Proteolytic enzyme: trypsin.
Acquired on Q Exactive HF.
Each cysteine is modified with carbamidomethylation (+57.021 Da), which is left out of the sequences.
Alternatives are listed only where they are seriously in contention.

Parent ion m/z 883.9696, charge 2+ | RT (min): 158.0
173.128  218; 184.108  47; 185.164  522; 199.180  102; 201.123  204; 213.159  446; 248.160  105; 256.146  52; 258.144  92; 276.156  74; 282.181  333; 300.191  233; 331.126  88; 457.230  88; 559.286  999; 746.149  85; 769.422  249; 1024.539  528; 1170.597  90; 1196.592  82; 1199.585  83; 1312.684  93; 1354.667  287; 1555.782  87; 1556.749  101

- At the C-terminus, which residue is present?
  Lysine (K).

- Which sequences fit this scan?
  VISIGTGDPASPIPWEK
Certainty: 0.99

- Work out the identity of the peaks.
    173.13 internal IS-28
  185.16 a2
  201.12 internal IS
  213.16 b2
  258.14 y2-18
  276.16 y2
  282.18 b3-18
  300.19 b3
  331.13 internal GTGD
  559.29 y4
  769.42 y6
  1024.54 y9
  1196.59 y11
  1354.67 y13

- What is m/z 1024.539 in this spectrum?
  The signal at m/z 1024.539 corresponds to y9, namely the last 9 residues (PASPIPWEK), charge 1+.